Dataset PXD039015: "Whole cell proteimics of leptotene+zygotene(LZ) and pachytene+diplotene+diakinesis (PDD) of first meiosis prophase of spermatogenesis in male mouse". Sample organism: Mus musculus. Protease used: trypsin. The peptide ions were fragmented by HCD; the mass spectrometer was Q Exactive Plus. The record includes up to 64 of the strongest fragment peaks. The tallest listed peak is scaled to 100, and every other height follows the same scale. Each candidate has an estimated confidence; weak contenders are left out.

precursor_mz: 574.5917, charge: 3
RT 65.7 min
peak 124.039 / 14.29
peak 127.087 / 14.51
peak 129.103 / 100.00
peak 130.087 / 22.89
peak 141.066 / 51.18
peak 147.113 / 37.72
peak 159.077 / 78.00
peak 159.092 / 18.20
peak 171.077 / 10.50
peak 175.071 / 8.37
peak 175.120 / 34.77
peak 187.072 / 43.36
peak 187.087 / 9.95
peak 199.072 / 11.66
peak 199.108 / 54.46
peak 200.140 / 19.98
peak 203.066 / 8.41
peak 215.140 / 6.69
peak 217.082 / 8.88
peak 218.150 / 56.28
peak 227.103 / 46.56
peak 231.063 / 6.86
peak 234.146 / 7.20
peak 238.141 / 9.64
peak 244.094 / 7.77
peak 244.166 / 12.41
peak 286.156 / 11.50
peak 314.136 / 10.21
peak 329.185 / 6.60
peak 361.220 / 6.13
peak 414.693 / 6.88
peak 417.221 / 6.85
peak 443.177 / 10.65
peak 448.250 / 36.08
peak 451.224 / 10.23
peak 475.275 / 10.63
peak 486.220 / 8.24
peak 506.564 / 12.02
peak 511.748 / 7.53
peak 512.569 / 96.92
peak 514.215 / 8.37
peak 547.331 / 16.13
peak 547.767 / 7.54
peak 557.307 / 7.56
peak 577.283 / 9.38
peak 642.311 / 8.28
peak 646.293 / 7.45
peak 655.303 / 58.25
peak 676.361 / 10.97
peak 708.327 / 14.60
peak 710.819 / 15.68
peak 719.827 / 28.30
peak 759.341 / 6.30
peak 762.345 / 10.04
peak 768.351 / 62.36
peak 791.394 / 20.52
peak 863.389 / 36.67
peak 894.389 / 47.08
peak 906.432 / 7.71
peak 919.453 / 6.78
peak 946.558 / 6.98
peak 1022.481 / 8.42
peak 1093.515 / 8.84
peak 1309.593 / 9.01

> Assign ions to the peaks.
147.11: y1 +K
218.15: y2 +A
577.28: y5 +ETE
708.33: y6 +M
894.39: y8 +GE
1022.48: y9 +K
511.75: y9 2+
1093.52: y10 +A
1309.59: y12 +SE
655.30: y12 2+
719.83: y13 2+ +E
768.35: y14 2+ +P
512.57: y14 3+
187.07: b2 +GE
414.69: b8 2+
129.10: y1-H2O
130.09: y1-NH3
200.14: y2-H2O
329.19: y3-H2O
646.29: y12-H2O 2+
710.82: y13-H2O 2+
759.34: y14-H2O 2+
159.08: a2
314.14: internal PES
443.18: internal EPES
514.22: internal PESEA
642.31: internal PESEAK

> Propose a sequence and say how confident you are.
1) GEPESEAKGEMETEAK: high, 99%